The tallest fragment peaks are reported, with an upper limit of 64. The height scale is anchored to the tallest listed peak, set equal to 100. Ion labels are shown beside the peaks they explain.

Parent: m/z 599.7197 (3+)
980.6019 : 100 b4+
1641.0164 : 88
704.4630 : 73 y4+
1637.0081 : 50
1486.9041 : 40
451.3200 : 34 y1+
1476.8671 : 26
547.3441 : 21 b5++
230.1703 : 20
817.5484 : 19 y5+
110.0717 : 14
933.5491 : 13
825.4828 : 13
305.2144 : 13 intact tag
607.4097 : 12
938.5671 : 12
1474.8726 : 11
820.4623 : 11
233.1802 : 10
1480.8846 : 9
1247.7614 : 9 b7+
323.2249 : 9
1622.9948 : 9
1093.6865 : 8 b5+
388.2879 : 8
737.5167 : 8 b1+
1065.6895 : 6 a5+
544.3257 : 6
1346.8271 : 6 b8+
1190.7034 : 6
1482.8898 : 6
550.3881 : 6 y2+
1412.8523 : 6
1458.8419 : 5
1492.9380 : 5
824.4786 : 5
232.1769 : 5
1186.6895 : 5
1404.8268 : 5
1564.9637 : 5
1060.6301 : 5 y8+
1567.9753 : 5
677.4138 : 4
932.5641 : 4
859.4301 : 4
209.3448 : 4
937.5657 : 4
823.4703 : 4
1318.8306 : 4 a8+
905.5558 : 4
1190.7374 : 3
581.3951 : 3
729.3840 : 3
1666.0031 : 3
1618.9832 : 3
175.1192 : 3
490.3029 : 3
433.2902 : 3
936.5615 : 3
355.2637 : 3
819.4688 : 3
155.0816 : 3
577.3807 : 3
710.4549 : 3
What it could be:
- (+304.21)-K(+304.21)Q(+0.98)GGLGPVK(+304.21) (confidence 15%)
- (+304.21)-K(+304.21)Q(+0.98)GGLPGVK(+304.21) (confidence 10%)
The order of two neighbouring residues is in doubt.
Measured neutral mass: 1796.137 Da

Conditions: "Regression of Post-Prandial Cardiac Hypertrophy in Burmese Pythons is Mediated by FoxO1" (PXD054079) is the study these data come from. Source species: Python bivittatus. Conditions of this sample: material: heart ventricle tissue; mixed: pooled feeding timepoints (TMT multiplex). Digestion protease: trypsin. Acquisition instrument: Q Exactive HF-X. Charge deconvolution was applied to those fragments whose charge was readable.